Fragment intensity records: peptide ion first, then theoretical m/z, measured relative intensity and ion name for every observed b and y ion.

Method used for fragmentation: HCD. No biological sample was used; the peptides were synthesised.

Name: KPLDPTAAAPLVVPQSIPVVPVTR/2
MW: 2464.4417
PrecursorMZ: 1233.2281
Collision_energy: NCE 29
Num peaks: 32
175.119 6 y1
226.155 5 b2
276.167 2 y2
339.239 10 b3
454.266 96 b4
472.288 37 y4
571.356 8 y5
652.366 6 b6
670.425 2 y6
723.404 22 b7
767.477 56 y7
794.441 38 b8
800.993 2 y15++
865.478 94 b9
880.561 3 y8
967.594 3 y9
1006.599 11 y20++
1075.615 7 b11
1120.654 2 y22++
1169.181 7 y23++
1174.683 22 b12
1192.705 95 y11
1273.751 49 b13
1291.773 33 y12
1390.842 11 y13
1503.926 3 y14
1600.979 100 y15
1672.016 31 y16
1698.979 12 b17
1743.053 16 y17
1814.090 5 y18
1994.168 5 b20

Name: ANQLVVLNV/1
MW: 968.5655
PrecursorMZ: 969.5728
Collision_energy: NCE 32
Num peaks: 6
186.087 8 b2
232.129 12 y2
314.146 90 b3
427.230 100 b4
526.298 73 b5
625.367 39 b6

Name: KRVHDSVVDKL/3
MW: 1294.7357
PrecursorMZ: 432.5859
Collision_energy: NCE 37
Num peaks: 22
132.102 47 y1
260.197 36 y2
261.169 53 b4++
285.203 13 b2
318.682 47 b5++
362.198 100 b6++
375.224 24 y3
384.272 7 b3
411.733 71 b7++
461.267 13 b8++
474.292 20 y4
518.780 20 b9++
521.331 33 b4
573.361 7 y5
582.828 4 b10++
636.358 42 b5
660.393 4 y6
723.390 27 b6
775.420 2 y7
822.458 36 b7
921.526 13 b8
1036.553 18 b9

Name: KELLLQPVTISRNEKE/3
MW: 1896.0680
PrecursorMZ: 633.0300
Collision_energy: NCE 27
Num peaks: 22
148.060 18 y1
258.145 9 b2
276.155 18 y2
363.231 36 b6++
371.229 18 b3
411.758 18 b7++
484.313 27 b4
488.757 18 y8++
511.816 9 b9++
586.817 91 y10++
597.397 45 b5
650.846 18 y11++
707.388 36 y12++
725.456 100 b6
762.374 27 y6
763.930 36 y13++
811.467 18 b14++
820.473 64 y14++
875.458 36 y7
884.994 55 y15++
976.506 82 y8
1172.627 45 y10

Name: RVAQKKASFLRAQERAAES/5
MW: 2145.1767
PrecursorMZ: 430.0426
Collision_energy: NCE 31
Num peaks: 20
106.050 100 y1
256.177 19 b2
327.214 37 b3
356.235 50 b6++
391.753 31 b7++
429.267 6 b11+++
435.269 10 b8++
455.272 48 b4
495.632 4 b13+++
508.804 10 b9++
509.257 12 y9++
538.646 6 b14+++
564.644 4 y15+++
565.799 48 y10++
583.367 77 b5
607.331 4 y16+++
639.333 15 y11++
682.849 4 y12++
718.368 10 y13++
782.416 2 y14++

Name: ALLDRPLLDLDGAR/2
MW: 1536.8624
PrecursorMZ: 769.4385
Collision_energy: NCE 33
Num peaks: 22
175.119 25 y1
185.128 13 b2
298.213 3 b3
303.178 100 y3
413.239 2 b4
418.204 2 y4
485.272 2 y9++
531.289 49 y5
563.322 57 y10++
569.341 18 b5
620.836 3 y11++
646.315 5 y6
646.864 2 b12++
677.378 3 y12++
759.400 5 y7
872.484 3 y8
892.561 4 b8
969.536 40 y9
1007.588 47 b9
1235.699 56 b11
1292.721 3 b12
1363.758 4 b13

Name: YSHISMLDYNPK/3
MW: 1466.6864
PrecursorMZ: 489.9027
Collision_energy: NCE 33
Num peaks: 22
147.113 8 y1
244.166 90 y2
251.103 11 b2
261.140 1 y4++
294.642 6 b5++
358.208 20 y3
360.163 3 b6++
375.195 2 y6++
388.162 29 b3
501.246 14 b4
521.272 44 y4
588.278 30 b5
609.303 1 y10++
636.299 100 y5
652.819 2 y11++
719.318 21 b6
749.383 33 y6
832.402 1 b7
880.423 3 y7
947.429 4 b8
967.455 4 y8
1080.539 2 y9

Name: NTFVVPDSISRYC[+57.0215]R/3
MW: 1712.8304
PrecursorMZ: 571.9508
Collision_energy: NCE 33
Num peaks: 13
175.119 6 y1
216.098 21 b2
363.166 9 b3
462.235 4 b4
471.235 49 y7++
498.213 2 y3
528.748 5 y8++
577.275 100 y9++
626.809 73 y10++
676.343 89 y11++
749.877 86 y12++
800.401 2 y13++
1153.542 4 y9

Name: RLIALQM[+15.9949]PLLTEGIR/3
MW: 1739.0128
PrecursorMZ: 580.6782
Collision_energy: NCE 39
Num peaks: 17
175.119 25 y1
284.202 8 b5++
345.224 33 y3
348.232 8 b6++
383.277 9 b3
421.749 16 b7++
449.771 4 y8++
454.314 70 b4
474.267 9 y4
567.398 73 b5
575.315 43 y5
688.399 75 y6
695.456 82 b6
801.483 19 y7
842.492 29 b7
898.536 100 y8
1045.571 1 y9